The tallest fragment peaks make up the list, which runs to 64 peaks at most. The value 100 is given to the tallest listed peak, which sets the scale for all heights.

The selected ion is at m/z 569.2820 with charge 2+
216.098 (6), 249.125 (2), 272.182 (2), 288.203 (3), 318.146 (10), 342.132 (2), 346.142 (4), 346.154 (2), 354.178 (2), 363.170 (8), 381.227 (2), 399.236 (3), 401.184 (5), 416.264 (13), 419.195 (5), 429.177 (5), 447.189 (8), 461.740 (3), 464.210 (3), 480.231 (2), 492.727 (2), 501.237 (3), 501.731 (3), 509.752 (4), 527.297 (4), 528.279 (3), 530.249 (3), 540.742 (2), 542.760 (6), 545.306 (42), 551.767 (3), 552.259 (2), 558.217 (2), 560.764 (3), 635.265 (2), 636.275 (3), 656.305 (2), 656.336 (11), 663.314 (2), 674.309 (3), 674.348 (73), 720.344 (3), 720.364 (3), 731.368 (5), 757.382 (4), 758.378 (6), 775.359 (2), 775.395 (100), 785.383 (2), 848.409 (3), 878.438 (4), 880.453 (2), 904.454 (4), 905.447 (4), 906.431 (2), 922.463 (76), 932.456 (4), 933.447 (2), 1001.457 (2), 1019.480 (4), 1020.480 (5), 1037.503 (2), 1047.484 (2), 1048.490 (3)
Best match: TNFTEEQIR
Certainty: 0.99
Mods: none
Formula: C48H76N14O18
Monoisotopic mass: 1136.5462 Da
Precursor mass error: +2.9 ppm
Bonds covered: 6 of 8
Observed mass: 1136.549 Da
Order not fixed by the main ion series: T1-N2, I8-R9
Peaks accounted for:
775.395 y6
922.463 y7
674.348 y5
545.306 y4
416.264 y3
656.336 y5-H2O
363.170 b3
447.189 b4-NH3
216.098 b2
1020.480 y8-NH3 13C
757.382 y6-H2O
904.454 y7-H2O
1019.480 y8-NH3
346.142 b3-NH3
509.752 y8-H2O++
527.297 y4-H2O
399.236 y3-NH3
528.279 y4-NH3
464.210 b4
288.203 y2
560.764 p-NH3++
461.740 y7++
249.125 internal-FT

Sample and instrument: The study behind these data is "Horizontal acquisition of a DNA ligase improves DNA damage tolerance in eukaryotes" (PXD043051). Source organism: Adineta vaga. Experimental condition: material: whole animal soluble protein extract. The protein sample was treated with trypsin for digestion. Run on timsTOF Pro.